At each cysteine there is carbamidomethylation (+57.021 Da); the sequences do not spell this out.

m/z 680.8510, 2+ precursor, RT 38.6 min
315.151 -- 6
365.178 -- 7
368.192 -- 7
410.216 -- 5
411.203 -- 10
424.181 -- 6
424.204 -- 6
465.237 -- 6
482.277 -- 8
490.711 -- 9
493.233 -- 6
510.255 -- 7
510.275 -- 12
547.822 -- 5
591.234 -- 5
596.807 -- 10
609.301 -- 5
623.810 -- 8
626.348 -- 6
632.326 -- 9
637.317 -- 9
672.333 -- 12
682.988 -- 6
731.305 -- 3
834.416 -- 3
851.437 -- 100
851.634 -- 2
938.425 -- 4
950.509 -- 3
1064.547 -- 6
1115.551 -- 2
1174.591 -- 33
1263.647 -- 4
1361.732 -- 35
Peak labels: y7 (851.437), y8 +V (950.509), y9 +N (1064.547), y10++ +Q (596.807), y11 +A (1263.647), y11++ (632.326), b4 (411.203), b5 +V (510.275), b10 (1115.551), y7-NH3 (834.416), y10-H2O (1174.591), y11-NH3++ (623.810), a5 (482.277), precursor-NH3++ (672.333)
Shortlist:
1. PAQNVPEIHEAR - confident, 99%
Modified residues: none
Molecular formula: C58H93N19O19
Theoretical neutral mass: 1359.6895 Da
From protein: Protein translocase subunit SecA (secA, A0A1M5JL05)
Position in protein: 1021-1032
Species: Flavobacterium johnsoniae

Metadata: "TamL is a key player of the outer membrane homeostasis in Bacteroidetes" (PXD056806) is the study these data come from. The sample was taken from Flavobacterium johnsoniae. Recorded for this sample: medium: CYE medium. Enzyme: trypsin. The instrument in this experiment was timsTOF Pro.